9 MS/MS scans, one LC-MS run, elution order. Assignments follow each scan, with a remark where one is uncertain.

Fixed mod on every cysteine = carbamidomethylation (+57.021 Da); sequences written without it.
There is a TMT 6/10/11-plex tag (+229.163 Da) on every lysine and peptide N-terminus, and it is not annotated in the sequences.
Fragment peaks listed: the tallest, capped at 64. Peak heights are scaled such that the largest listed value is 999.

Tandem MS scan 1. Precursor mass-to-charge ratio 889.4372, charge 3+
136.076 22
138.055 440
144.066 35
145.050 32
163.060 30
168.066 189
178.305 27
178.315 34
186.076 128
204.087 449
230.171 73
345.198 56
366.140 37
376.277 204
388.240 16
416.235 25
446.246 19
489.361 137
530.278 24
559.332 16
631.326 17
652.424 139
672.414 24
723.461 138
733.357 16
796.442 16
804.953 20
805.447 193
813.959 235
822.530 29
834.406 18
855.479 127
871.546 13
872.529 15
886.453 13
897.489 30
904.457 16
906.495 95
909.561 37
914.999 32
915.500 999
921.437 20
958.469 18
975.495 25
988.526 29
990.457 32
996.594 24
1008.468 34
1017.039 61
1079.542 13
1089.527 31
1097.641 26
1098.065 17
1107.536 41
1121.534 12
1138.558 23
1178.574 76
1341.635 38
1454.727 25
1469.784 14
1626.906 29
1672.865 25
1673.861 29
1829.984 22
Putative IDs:
1. DAN[Glycan:HexNAc2Hex3Fuc1]TSSVAYIK with an M+1 precursor, probability 90%
Marked peaks:
- 136.076: Y immonium
- 138.055: ox HexNAc fragment
- 144.066: ox HexNAc fragment
- 168.066: ox HexNAc-2H2O
- 186.076: ox HexNAc-H2O
- 204.087: ox HexNAc
- 230.171: tag ion
- 345.198: b(1)
- 366.140: ox HexHexNAc
- 376.277: y(1)
- 388.240: a(2)
- 416.235: b(2)
- 489.361: y(2)
- 530.278: b(3)
- 631.326: b(4)
- 652.424: y(3)
- 723.461: y(4)
- 813.959: Y0++
- 822.530: y(5)
- 886.453: b(7)-H2O
- 904.457: b(7)
- 909.561: y(6)
- 915.500: Y1++
- 958.469: b(8)-NH3
- 975.495: b(8)
- 988.526: Y1+Fuc++
- 996.594: y(7)
- 1017.039: Y2++
- 1097.641: y(8)
- 1098.065: Y3++
- 1121.534: b(9)-NH3
- 1138.558: b(9)
- 1626.906: Y0
- 1829.984: Y1

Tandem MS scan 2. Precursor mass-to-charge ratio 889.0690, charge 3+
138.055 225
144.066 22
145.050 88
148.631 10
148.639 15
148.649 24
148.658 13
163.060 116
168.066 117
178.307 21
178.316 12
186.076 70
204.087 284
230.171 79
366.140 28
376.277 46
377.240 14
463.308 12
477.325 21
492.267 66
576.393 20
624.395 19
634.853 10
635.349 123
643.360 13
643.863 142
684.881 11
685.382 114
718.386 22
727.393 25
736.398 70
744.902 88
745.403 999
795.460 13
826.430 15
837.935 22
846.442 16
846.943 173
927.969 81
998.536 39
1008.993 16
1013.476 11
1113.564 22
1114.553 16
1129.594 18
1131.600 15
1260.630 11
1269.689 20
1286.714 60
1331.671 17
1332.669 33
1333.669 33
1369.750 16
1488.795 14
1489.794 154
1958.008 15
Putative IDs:
1. FDGN[Glycan:HexNAc2Hex6]FTK, probability 90%
Marked peaks:
- 138.055: ox HexNAc fragment
- 144.066: ox HexNAc fragment
- 168.066: ox HexNAc-2H2O
- 186.076: ox HexNAc-H2O
- 204.087: ox HexNAc
- 230.171: tag ion
- 366.140: ox HexHexNAc
- 376.277: y(1)
- 377.240: b(1)
- 477.325: y(2)
- 492.267: b(2)
- 624.395: y(3)
- 643.863: Y0++
- 745.403: Y1++
- 795.460: y(5)
- 846.943: Y2++
- 927.969: Y3++
- 1008.993: Y4++
- 1286.714: Y0
- 1489.794: Y1

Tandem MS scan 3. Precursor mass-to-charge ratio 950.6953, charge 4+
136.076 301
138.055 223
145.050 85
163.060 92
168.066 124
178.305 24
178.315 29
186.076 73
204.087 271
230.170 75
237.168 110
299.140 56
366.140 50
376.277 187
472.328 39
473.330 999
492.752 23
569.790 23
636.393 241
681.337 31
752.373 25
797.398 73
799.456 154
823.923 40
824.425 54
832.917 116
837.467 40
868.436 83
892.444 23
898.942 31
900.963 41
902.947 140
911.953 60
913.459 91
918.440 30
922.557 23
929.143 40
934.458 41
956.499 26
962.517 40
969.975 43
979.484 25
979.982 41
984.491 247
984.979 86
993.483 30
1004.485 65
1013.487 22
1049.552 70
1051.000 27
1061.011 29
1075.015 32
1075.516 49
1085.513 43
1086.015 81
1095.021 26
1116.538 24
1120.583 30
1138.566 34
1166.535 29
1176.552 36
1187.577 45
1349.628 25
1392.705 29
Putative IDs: no confident match

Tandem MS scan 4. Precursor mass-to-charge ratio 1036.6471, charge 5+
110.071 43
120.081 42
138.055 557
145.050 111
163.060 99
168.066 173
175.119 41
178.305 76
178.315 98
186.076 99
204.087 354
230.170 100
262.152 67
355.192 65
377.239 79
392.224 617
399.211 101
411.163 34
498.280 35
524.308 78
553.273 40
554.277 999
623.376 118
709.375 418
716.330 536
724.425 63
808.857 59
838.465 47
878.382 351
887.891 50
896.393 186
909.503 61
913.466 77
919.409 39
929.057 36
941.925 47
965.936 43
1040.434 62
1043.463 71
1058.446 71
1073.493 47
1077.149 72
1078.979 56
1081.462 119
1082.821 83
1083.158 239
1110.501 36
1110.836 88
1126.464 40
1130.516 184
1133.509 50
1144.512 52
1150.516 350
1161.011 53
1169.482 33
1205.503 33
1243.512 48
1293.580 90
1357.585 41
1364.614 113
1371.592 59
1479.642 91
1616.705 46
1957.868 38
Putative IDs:
1. FFVTNASCCGVGTHDAYGCGFPNVHSR plus an N-glycan near 1931 Da; its composition is open, taking the precursor as the M+2 isotope peak, probability 90%
Marked peaks:
- 110.071: H immonium
- 120.081: F immonium
- 138.055: ox HexNAc fragment
- 168.066: ox HexNAc-2H2O
- 175.119: y(1)
- 186.076: ox HexNAc-H2O
- 204.087: ox HexNAc
- 230.170: tag ion
- 262.152: y(2)
- 355.192: y(6)++
- 377.239: b(1)
- 399.211: y(3)
- 411.163: int(GTHD)
- 498.280: y(4)
- 524.308: b(2)
- 623.376: b(3)
- 709.375: y(6)
- 724.425: b(4)
- 808.857: y(14)++
- 838.465: b(5)
- 887.891: y(16)++
- 909.503: b(6)
- 913.466: y(8)
- 941.925: b(15)++
- 965.936: y(18)++
- 1073.493: y(9)
- 1078.979: b(18)-NH3++
- 1082.821: Y0+++
- 1083.158: Y0+++ isotope
- 1130.516: y(10)
- 1150.516: Y1+++
- 1169.482: y(21)++
- 1293.580: y(11)
- 1364.614: y(12)
- 1479.642: y(13)
- 1616.705: y(14)

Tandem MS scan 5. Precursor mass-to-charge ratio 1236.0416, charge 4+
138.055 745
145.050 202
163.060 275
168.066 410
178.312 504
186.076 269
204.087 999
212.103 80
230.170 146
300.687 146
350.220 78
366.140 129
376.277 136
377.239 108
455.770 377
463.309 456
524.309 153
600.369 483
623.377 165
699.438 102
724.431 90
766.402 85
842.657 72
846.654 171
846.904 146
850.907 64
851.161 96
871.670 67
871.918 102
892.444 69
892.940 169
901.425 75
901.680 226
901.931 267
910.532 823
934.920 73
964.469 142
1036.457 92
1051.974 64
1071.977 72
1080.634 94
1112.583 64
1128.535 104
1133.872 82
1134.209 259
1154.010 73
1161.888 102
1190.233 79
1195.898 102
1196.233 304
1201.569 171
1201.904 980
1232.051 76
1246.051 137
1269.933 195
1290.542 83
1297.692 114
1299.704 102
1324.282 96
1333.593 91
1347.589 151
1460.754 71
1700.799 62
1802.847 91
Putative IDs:
1. FFVTN[Glycan:HexNAc2Hex7]ASCCGVGSHDAYGCGLPNVHSK with an M+1 precursor, probability 90%
Marked peaks:
- 138.055: ox HexNAc fragment
- 168.066: ox HexNAc-2H2O
- 186.076: ox HexNAc-H2O
- 204.087: ox HexNAc
- 212.103: int(PN)
- 230.170: tag ion
- 300.687: y(3)++
- 350.220: y(4)++
- 366.140: ox HexHexNAc
- 376.277: y(1)
- 377.239: b(1)
- 455.770: y(6)++
- 463.309: y(2)
- 524.309: b(2)
- 600.369: y(3)
- 623.377: b(3)
- 699.438: y(4)
- 724.431: b(4)
- 766.402: y(12)++
- 892.444: y(14)++
- 892.940: y(14)++ isotope
- 901.425: Y1++++
- 901.680: Y1++++ isotope
- 901.931: Y1++++ 2nd isotope
- 910.532: y(6)
- 934.920: b(15)++
- 964.469: y(16)++
- 1051.974: b(17)++
- 1071.977: b(18)-NH3++
- 1080.634: y(8)
- 1133.872: Y0+++
- 1134.209: Y0+++ isotope
- 1201.569: Y1+++
- 1201.904: Y1+++ isotope
- 1246.051: y(21)++
- 1297.692: y(10)
- 1460.754: y(11)

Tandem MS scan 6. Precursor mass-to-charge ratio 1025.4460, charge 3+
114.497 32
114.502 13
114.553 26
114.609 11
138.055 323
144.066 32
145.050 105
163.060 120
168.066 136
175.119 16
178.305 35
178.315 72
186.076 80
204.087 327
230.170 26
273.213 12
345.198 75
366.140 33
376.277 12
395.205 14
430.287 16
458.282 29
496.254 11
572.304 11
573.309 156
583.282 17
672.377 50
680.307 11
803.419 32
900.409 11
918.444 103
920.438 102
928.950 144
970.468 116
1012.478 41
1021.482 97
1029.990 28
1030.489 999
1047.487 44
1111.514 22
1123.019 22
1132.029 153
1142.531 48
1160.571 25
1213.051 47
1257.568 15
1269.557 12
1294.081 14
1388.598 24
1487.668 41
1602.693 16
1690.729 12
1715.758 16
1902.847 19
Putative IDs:
1. DIDVMDELN[Glycan:HexNAc2Hex5]STGYR with an M+1 precursor, probability 90%
Marked peaks:
- 138.055: ox HexNAc fragment
- 144.066: ox HexNAc fragment
- 168.066: ox HexNAc-2H2O
- 175.119: y(1)
- 186.076: ox HexNAc-H2O
- 204.087: ox HexNAc
- 230.170: tag ion
- 345.198: b(1)
- 366.140: ox HexHexNAc
- 395.205: y(3)
- 430.287: a(2)
- 458.282: b(2)
- 496.254: y(4)
- 573.309: b(3)
- 583.282: y(5)
- 672.377: b(4)
- 680.307: y(6)-NH3
- 803.419: b(5)
- 918.444: b(6)
- 928.950: Y0++
- 1030.489: Y1++
- 1047.487: b(7)
- 1132.029: Y2++
- 1160.571: b(8)
- 1213.051: Y3++
- 1294.081: Y4++

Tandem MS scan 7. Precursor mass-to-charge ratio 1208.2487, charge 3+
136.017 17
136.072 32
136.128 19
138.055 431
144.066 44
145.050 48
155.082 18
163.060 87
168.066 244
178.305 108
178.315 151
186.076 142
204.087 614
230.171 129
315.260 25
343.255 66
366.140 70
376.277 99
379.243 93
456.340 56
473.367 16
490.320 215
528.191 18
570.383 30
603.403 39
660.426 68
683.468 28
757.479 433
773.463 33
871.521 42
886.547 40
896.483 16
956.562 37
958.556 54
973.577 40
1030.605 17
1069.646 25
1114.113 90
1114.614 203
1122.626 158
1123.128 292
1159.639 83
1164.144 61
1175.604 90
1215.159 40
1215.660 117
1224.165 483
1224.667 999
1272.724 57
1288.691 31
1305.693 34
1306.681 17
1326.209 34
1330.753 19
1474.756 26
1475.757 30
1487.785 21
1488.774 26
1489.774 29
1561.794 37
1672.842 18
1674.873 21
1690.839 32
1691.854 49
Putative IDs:
1. LLN[Glycan:HexNAc2Hex6]LSGEIGCSNPGINK, probability 90%
Marked peaks:
- 138.055: ox HexNAc fragment
- 144.066: ox HexNAc fragment
- 155.082: int(PG)
- 168.066: ox HexNAc-2H2O
- 186.076: ox HexNAc-H2O
- 204.087: ox HexNAc
- 230.171: tag ion
- 315.260: a(1)
- 343.255: b(1)
- 366.140: ox HexHexNAc
- 376.277: y(1)
- 379.243: y(5)++
- 456.340: b(2)
- 490.320: y(2)
- 528.191: ox Hex2HexNAc
- 570.383: b(3)
- 603.403: y(3)
- 660.426: y(4)
- 683.468: b(4)
- 757.479: y(5)
- 871.521: y(6)
- 956.562: b(7)
- 958.556: y(7)
- 1069.646: b(8)
- 1122.626: Y0++
- 1123.128: Y0++ isotope
- 1175.604: y(9)
- 1224.165: Y1++
- 1224.667: Y1++ isotope
- 1288.691: y(10)
- 1474.756: y(12)
- 1475.757: y(12) isotope
- 1487.785: b(12)
- 1561.794: y(13)
- 1674.873: y(14)

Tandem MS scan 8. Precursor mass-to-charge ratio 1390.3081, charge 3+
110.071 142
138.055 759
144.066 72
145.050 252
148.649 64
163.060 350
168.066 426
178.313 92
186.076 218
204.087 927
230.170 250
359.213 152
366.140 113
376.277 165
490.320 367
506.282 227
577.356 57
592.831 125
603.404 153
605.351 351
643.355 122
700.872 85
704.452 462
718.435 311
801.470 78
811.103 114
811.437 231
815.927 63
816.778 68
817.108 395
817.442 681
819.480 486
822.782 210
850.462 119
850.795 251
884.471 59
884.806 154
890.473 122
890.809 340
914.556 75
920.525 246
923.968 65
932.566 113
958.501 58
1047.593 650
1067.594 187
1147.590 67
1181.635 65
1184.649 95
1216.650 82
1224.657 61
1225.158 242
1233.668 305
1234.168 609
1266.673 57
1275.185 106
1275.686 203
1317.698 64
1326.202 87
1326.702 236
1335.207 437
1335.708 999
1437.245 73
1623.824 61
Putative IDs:
1. EFVLTLDHTN[Glycan:HexNAc2Hex8]FTDTINK, probability 90%
Marked peaks:
- 110.071: H immonium
- 138.055: ox HexNAc fragment
- 144.066: ox HexNAc fragment
- 168.066: ox HexNAc-2H2O
- 186.076: ox HexNAc-H2O
- 204.087: ox HexNAc
- 230.170: tag ion
- 359.213: b(1)
- 366.140: ox HexHexNAc
- 376.277: y(1)
- 490.320: y(2)
- 506.282: b(2)
- 577.356: a(3)
- 592.831: b(8)++
- 603.404: y(3)
- 605.351: b(3)
- 643.355: b(9)++
- 704.452: y(4)
- 718.435: b(4)
- 801.470: b(5)-H2O
- 815.927: b(12)-NH3++
- 819.480: b(5)
- 822.782: Y0+++
- 890.473: Y1+++
- 890.809: Y1+++ isotope
- 914.556: b(6)-H2O
- 920.525: y(6)
- 932.566: b(6)
- 1047.593: b(7)
- 1067.594: y(7)
- 1181.635: y(8)
- 1184.649: b(8)
- 1233.668: Y0++
- 1234.168: Y0++ isotope
- 1335.207: Y1++
- 1335.708: Y1++ isotope

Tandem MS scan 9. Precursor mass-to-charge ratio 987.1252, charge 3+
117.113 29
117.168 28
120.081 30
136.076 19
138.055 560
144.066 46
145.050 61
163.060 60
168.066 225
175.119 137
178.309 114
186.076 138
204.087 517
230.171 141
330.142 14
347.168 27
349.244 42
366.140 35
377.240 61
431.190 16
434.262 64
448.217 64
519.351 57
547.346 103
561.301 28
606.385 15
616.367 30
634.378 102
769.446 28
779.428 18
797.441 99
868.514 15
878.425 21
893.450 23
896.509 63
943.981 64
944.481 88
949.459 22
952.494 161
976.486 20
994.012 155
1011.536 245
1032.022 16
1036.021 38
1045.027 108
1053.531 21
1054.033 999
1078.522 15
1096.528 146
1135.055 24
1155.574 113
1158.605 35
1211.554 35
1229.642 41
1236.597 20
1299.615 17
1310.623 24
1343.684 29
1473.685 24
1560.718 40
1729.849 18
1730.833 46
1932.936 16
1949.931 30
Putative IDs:
1. FGLSYVDFAN[Glycan:HexNAc2Hex4]ITGDR with an M+1 precursor, probability 90%
Marked peaks:
- 120.081: F immonium
- 136.076: Y immonium
- 138.055: ox HexNAc fragment
- 144.066: ox HexNAc fragment
- 168.066: ox HexNAc-2H2O
- 175.119: y(1)
- 186.076: ox HexNAc-H2O
- 204.087: ox HexNAc
- 230.171: tag ion
- 330.142: y(3)-NH3
- 347.168: y(3)
- 349.244: a(1)
- 366.140: ox HexHexNAc
- 377.240: b(1)
- 431.190: y(4)-NH3
- 434.262: b(2)
- 448.217: y(4)
- 519.351: a(3)
- 547.346: b(3)
- 561.301: y(5)
- 606.385: a(4)
- 616.367: b(4)-H2O
- 634.378: b(4)
- 769.446: a(5)
- 779.428: b(5)-H2O
- 797.441: b(5)
- 868.514: a(6)
- 893.450: y(8)
- 896.509: b(6)
- 952.494: Y0++
- 1011.536: b(7)
- 1054.033: Y1++
- 1155.574: Y2++
- 1158.605: b(8)
- 1229.642: b(9)
- 1236.597: Y3++
- 1343.684: b(10)

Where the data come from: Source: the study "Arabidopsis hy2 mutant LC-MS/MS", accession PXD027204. Source species: Arabidopsis thaliana. Seedlings lysed in urea/SDS buffer, FASP digestion, TMT6 labelling, offline pre-fractionation on Ultimate 3000, nano-LC-MS/MS on Orbitrap Fusion Lumos with EASY-nLC; Proteome Discoverer 2.1 and Scaffold Q+. Cleaved with trypsin. The instrument in this experiment was Orbitrap Fusion Lumos; ions were fragmented by HCD.